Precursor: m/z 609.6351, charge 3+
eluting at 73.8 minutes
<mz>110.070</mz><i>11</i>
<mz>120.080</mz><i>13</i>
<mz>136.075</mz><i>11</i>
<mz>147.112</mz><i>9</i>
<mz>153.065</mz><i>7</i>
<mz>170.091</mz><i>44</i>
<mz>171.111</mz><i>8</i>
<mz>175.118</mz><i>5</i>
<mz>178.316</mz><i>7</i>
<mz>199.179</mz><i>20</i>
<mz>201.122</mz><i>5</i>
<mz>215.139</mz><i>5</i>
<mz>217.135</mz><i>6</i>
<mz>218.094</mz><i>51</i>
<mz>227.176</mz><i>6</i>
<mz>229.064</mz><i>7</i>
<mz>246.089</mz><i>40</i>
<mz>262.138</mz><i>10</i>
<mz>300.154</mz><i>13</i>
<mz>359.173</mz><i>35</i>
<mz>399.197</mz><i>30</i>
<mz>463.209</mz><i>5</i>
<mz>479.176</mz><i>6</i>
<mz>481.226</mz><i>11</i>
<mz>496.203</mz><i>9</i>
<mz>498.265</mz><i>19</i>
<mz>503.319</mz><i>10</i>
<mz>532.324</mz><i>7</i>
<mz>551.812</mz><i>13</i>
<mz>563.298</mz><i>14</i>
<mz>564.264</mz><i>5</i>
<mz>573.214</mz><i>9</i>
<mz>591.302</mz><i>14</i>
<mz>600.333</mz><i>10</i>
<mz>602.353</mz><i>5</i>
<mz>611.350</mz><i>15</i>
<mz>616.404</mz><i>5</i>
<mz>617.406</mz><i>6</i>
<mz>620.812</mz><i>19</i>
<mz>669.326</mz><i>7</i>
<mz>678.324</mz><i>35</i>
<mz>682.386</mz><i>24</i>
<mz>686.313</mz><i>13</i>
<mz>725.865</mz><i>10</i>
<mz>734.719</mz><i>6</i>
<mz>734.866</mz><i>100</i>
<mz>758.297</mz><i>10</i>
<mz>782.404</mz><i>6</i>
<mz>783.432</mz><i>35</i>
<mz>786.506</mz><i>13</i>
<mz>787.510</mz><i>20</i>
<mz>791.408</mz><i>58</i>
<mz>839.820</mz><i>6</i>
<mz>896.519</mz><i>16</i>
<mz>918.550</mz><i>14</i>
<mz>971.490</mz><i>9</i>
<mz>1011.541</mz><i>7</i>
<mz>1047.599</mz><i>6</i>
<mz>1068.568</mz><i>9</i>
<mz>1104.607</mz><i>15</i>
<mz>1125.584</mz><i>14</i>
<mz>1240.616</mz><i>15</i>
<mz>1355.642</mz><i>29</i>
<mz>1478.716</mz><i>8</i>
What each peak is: y(14) 2+ = 734.866 | y(15) 2+ = 791.408 | a(2) = 218.094 | b(2) = 246.089 | b(3) = 359.173 | y(7) = 783.432 | y(13) 2+ = 678.324 | y(3) = 399.197 | y(13) = 1355.642 | y(6) = 682.386 | internal IL-CO = 199.179 | y(4) = 498.265 | y(12) 2+ = 620.812 | y(8) = 896.519 | y(12) = 1240.616 | y(5) = 611.350 | y(11) = 1125.584 | y(11) 2+ = 563.298 | immonium H = 110.070 | y(14)-H2O 2+ = 725.865 | y(2) = 262.138 | y(10) = 1068.568 | y(1) = 147.112 | y(9) = 1011.541 | b(2)-NH3 = 229.064 | y(13)-H2O 2+ = 669.326 | y(15)-H2O 2+ = 782.404 | internal IL = 227.176 | internal LT = 215.139
Proposed peptide: NMILDDGGDLTALVHDK (high, 99%)
Mods: none
Chemical formula: C77H127N21O28S
Calculated monoisotopic mass: 1825.8880 Da
Error: -2.5 ppm
Backbone bonds with an ion: 15 of 16
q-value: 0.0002

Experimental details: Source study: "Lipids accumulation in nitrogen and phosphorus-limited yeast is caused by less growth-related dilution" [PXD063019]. Organisms in this study: Yarrowia lipolytica and Rhodotorula toruloides. Proteins were subjected to digestion with trypsin. The experiment used HCD for fragmentation.